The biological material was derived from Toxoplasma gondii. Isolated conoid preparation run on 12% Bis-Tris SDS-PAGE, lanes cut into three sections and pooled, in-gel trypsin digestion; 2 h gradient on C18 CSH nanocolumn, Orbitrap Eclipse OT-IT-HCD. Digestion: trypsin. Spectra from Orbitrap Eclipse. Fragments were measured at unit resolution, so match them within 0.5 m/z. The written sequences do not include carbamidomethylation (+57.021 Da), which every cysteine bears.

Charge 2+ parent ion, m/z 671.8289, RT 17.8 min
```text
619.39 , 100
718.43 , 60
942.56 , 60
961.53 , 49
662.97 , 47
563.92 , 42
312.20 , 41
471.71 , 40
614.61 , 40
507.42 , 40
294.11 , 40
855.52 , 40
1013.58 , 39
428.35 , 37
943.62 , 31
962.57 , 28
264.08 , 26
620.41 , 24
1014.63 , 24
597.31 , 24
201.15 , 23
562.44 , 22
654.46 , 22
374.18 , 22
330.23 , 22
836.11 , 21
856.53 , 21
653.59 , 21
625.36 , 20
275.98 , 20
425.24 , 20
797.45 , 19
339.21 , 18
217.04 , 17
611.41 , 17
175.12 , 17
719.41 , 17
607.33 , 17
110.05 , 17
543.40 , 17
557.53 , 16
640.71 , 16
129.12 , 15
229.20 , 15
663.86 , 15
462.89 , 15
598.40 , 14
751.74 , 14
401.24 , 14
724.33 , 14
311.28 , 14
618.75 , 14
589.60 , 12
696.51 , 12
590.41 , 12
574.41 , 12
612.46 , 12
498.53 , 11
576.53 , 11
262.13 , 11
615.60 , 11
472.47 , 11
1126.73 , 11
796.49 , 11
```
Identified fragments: 175.12 is y1 +R | 262.13 is y2 +S | 425.24 is y3 +Y | 562.44 is y4 +H | 619.39 is y5 +G | 718.43 is y6 +V | 855.52 is y7 +H | 428.35 is y7^2+ | 942.56 is y8 +S | 471.71 is y8^2+ | 1013.58 is y9 +A | 507.42 is y9^2+ | 1126.73 is y10 +L | 563.92 is y10^2+ | 614.61 is y11^2+ +T | 217.04 is b2 +DT | 330.23 is b3 +L | 401.24 is b4 +A | 625.36 is b6 +SH | 724.33 is b7 +V | 312.20 is b3-H2O | 607.33 is b6-H2O | 662.97 is p-H2O^2+ | 110.05 is immonium H | 620.41 is y5 M+1 | 719.41 is y6 M+1 | 856.53 is y7 M+1 | 943.62 is y8 M+1 | 1014.63 is y9 M+1
Best match: DTLASHVGHYSR, 99%
Modifications: none
Calculated monoisotopic mass: 1341.6426 Da
Precursor mass error: +0.5 ppm
Share of listed intensity explained: 59%
Cleavages seen: 11 of 11
Protein's organism: Toxoplasma gondii